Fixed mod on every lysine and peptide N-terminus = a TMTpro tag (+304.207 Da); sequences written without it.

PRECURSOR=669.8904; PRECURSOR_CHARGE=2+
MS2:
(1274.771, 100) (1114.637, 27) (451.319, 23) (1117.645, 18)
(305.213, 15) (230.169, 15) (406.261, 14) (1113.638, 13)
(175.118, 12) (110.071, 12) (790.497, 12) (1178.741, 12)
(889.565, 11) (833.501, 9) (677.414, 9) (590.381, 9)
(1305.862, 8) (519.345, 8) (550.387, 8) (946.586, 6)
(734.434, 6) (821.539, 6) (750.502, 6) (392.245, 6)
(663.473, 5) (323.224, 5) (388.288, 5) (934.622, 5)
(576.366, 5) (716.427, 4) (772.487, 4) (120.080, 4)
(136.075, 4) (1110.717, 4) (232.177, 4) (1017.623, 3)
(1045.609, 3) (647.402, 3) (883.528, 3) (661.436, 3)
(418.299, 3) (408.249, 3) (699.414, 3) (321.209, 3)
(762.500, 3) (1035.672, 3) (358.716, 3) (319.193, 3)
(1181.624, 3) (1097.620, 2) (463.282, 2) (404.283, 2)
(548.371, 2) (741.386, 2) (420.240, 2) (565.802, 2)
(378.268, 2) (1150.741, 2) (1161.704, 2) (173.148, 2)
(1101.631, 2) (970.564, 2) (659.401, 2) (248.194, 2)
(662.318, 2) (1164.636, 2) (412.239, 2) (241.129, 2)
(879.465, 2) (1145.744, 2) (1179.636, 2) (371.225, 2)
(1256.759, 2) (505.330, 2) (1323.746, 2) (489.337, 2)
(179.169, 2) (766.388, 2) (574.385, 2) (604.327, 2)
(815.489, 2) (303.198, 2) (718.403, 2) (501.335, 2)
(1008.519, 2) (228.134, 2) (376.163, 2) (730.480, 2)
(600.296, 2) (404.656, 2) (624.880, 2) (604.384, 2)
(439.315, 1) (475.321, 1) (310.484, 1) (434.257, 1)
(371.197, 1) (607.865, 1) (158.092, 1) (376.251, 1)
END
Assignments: y1 at 175.118; b1 at 392.245; b2 at 463.282; b3 at 576.366; b4 at 647.402; b5 at 734.434; b6 at 833.501; b7 at 946.586; b8 at 1017.623; y1-NH3 at 158.092; y3-NH3 at 376.163; y7-CH4SO at 699.414; y9-CH4SO at 883.528; b5-H2O at 716.427; b6-H2O at 815.489; a3 at 548.371; intact tag at 305.213
Interpretation: SALASVLAM[+15.9949]R
Confidence: good
Precursor mass error: +0.1 ppm
Matched intensity: 16%
Bond coverage: 9 of 9
Neutral mass: 1337.766 Da
Order taken from the database: none

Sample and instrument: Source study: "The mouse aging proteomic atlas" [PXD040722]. The sample under study is from Mus musculus. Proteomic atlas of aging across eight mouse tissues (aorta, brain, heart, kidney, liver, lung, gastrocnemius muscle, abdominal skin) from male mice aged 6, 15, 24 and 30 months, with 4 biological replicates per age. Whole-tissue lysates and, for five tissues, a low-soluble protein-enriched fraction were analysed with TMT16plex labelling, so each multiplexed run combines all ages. Experimental condition: strain: C57BL/6J; genotype: wild type; mixed in run: ages 6, 15, 24 and 30 months. The peptides come from proteins digested with trypsin. Analysis was carried out on Orbitrap Fusion Lumos.